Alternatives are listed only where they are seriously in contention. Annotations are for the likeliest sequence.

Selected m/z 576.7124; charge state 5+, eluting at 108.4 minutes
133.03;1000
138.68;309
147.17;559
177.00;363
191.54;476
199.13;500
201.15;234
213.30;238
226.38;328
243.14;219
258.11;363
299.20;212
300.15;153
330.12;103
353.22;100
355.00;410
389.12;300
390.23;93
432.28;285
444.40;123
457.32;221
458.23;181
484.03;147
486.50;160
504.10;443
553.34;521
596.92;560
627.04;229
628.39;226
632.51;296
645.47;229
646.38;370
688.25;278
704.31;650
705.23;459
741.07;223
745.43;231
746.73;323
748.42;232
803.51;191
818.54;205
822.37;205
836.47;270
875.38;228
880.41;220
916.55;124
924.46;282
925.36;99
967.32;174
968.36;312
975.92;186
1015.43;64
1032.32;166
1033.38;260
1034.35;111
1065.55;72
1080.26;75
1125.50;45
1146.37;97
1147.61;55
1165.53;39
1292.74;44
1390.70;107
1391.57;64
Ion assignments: y2 2+ at 138.68, y1 at 147.17, a2 at 199.13, y3 at 389.12, y3 iso1 at 390.23, b7 2+ at 432.28, b4 at 457.32, y4 at 504.10, b9 2+ at 553.34, b10 2+ at 596.92, b17 3+ at 645.47, b11 2+ at 646.38, y6 at 704.31, y13 2+ at 745.43, b13 2+ at 746.73, b14 2+ at 803.51, b16 2+ at 924.46, b17 2+ at 967.32, y9-H2O at 1015.43, b18 2+ at 1032.32, y9 at 1033.38, y9 iso1 at 1034.35, y10 at 1146.37, b12 at 1390.70, b12 iso1 at 1391.57
Interpretation: ILDDLRHLESVVTNKISEIEADLEK (99%)
PTMs: none
Calculated mass: 2878.5288 Da
Precursor mass error: -1.1 ppm
Intensity explained: 44%
Bonds covered: 17 of 24

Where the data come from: Proteolytic enzyme: trypsin. Instrument: Orbitrap Fusion; fragmentation: HCD. Fragment masses are of low resolution, good to about 0.5 m/z.